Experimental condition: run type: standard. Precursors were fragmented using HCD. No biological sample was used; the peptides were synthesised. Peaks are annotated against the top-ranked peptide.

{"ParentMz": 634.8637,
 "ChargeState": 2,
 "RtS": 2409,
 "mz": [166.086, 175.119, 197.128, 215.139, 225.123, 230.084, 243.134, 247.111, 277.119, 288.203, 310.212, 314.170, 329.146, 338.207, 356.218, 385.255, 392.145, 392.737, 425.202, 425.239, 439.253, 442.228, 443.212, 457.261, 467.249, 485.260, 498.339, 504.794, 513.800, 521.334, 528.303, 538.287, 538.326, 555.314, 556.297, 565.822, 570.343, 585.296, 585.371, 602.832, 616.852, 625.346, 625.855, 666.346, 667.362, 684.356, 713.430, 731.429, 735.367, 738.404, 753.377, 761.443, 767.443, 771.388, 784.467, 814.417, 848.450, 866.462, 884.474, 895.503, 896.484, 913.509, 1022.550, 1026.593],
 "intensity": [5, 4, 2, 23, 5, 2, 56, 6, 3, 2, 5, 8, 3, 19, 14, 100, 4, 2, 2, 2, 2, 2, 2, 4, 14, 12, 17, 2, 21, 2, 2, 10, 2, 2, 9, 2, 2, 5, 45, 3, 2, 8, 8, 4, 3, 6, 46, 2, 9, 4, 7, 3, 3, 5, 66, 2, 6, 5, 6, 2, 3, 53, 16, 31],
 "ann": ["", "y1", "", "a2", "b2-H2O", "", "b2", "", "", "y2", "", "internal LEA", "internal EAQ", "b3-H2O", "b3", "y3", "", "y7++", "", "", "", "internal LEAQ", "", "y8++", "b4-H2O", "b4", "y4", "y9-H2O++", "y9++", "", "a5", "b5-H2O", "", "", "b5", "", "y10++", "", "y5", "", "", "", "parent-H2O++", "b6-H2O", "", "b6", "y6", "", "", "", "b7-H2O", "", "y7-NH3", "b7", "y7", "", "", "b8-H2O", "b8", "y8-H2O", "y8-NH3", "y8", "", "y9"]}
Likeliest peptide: ELLEAQSIPLR
Reliability: 99%
Molecular formula: C56H97N15O18; Calculated mass: 1267.7136 Da; Explained intensity: 85%; Neutral mass: 1267.713 Da